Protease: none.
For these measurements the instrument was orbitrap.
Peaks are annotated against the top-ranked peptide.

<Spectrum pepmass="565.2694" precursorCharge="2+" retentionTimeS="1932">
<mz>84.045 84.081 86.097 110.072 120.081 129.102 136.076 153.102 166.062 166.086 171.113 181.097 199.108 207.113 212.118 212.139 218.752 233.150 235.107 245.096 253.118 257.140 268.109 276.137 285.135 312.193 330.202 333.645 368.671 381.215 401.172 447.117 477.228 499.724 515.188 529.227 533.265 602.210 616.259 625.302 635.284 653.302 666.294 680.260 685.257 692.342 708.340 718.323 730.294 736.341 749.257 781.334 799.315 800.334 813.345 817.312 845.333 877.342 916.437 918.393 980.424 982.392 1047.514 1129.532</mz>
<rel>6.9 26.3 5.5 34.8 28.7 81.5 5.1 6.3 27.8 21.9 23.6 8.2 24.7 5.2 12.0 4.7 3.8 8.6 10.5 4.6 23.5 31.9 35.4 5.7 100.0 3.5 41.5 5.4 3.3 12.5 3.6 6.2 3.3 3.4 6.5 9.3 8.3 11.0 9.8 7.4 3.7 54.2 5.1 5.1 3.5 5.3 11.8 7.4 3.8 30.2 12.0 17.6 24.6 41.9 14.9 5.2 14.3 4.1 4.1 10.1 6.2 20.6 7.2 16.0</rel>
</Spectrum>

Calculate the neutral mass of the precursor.
By the relation M = (m/z − 1.00728) × 2, M is 1128.524 Da.

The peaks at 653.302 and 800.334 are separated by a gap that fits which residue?
It works out to 147.032, which fits methionine (M) with oxidation (residue mass 147.035).

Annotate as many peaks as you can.
- 233.150: y2
- 330.202: y3
- 653.302: b5
- 800.334: b6
- 499.724: b8(2+)
- 312.193: y3-H2O
- 635.284: b5-H2O
- 736.341: b6-CH4SO
- 980.424: b8-H2O
- 625.302: a5
- 1129.532: p
- 84.045: imm(E-H2O)
- 86.097: imm(L/I)
- 110.072: imm(H)

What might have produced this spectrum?
ETREHM(ox)PTL, probability 98%
Another precursor seems to contribute: FHDDSM(ox)KSF, 2+, precursor 565.24. Ions: y1 166.086, y2 253.118, b2 285.135, y3 381.215, b4 515.188, b6 749.257, y7 845.333, y8 982.392